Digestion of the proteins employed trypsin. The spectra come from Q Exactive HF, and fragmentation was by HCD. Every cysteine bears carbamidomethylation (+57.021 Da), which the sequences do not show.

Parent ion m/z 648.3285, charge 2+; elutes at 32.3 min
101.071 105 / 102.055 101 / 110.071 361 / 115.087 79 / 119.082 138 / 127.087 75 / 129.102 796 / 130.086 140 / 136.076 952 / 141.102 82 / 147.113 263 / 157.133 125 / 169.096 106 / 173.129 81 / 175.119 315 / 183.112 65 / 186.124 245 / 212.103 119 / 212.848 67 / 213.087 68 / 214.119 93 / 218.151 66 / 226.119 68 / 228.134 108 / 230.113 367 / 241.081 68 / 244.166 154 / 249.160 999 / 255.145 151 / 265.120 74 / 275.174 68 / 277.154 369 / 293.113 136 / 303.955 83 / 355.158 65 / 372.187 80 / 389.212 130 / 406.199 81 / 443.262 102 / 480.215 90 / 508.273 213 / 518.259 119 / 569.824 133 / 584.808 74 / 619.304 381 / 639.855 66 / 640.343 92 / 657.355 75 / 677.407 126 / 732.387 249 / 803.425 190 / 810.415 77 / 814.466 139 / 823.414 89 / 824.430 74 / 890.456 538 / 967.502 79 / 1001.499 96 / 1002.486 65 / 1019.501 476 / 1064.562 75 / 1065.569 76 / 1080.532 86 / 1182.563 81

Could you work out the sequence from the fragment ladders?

The neutral mass calculated from the precursor m/z 648.3285 and charge 2+ is 1294.642 Da.

y ions read from the C-terminal end; the starting point is water plus a proton (19.018):
y1 147.113: +128.095 = K
y2 275.174: +128.061 = Q
y3 389.212: +114.038 = N
y4 518.259: +129.047 = E
y5 619.304: +101.045 = T
y6 732.387: +113.083 = L/I
y7 803.425: +71.038 = A
y8 890.456: +87.031 = S
y9 1019.501: +129.045 = E
y10 1182.563: +163.062 = Y
Step from the last y ion to MH+: 113.09 = L/I

Stepping through the b ions from the N-terminus, beginning from a proton (1.007):
b2 277.154: +276.147 = possibly L/I + Y
b3 406.199: +129.045 = E

Sequence matched: LYESALTENQK (theoretical mass 1294.640 Da). Telling L from I takes more than these masses.

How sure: 0.99
Peak identities: 101.07 immonium Q; 102.06 immonium E; 129.10 y1-H2O; 130.09 y1-NH3; 136.08 immonium Y; 147.11 y1; 249.16 a2; 265.12 int. YE-CO; 275.17 y2; 277.15 b2; 293.11 int. YE; 372.19 y3-NH3; 389.21 y3; 406.20 b3; 518.26 y4; 619.30 y5; 732.39 y6; 803.43 y7; 890.46 y8; 1001.50 y9-H2O; 1019.50 y9; 1182.56 y10